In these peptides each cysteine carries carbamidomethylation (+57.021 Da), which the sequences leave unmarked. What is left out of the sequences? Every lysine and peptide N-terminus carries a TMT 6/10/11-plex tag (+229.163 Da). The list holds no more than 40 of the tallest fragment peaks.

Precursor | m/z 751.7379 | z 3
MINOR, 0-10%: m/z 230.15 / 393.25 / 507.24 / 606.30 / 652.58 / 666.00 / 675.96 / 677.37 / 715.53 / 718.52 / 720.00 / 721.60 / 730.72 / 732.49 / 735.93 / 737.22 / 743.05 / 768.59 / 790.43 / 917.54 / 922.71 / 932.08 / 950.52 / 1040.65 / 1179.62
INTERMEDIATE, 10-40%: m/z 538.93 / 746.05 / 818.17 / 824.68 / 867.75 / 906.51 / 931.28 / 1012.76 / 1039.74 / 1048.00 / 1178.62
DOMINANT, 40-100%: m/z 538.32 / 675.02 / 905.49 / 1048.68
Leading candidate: YNVALDTGDKVVQCGR
Reliability: 0.99
Alternatives: none
PTMs: only the fixed ones | Chemical formula: C91[13C]8H163N25[15N]2O30S | Mass error: -3.1 ppm | Explained intensity: 61% | Backbone bonds with an ion: 10 of 15 | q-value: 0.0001 | Protein: Cysteine sulfinic acid decarboxylase (Csad, Q64611) | Location: 343-358 | Organism: Rattus norvegicus | Neutral mass: 2252.192 Da | Stretches of unproven order: T7-D9, Q13-R16
Matched peaks:
b1: 393.25
b2: 507.24
y7 2+: 538.32
b3: 606.30
y10-H2O 2+: 666.00
y10 2+: 675.02
b4: 677.37
y11 2+: 732.49
p-H2O 3+: 746.05
b10 2+: 768.59
b5: 790.43
b11 2+: 818.17
y13 2+: 824.68
b12 2+: 867.75
b6: 905.49
b6 iso1: 906.51
y15 2+: 931.28
b9: 1178.62
b9 iso1: 1179.62

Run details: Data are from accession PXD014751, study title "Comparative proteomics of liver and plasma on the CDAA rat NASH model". Taxonomy: Rattus norvegicus. Conditions of this sample: strain: Han Wistar (RjHan:WI); time: 12 weeks on diet; diet: CDAA and CSAA animals mixed in one TMT plex. enzyme=trypsin. Mass spectrometer: Orbitrap Fusion Lumos. Fragmentation method: CID. Fragment masses are of low resolution, good to about 0.5 m/z.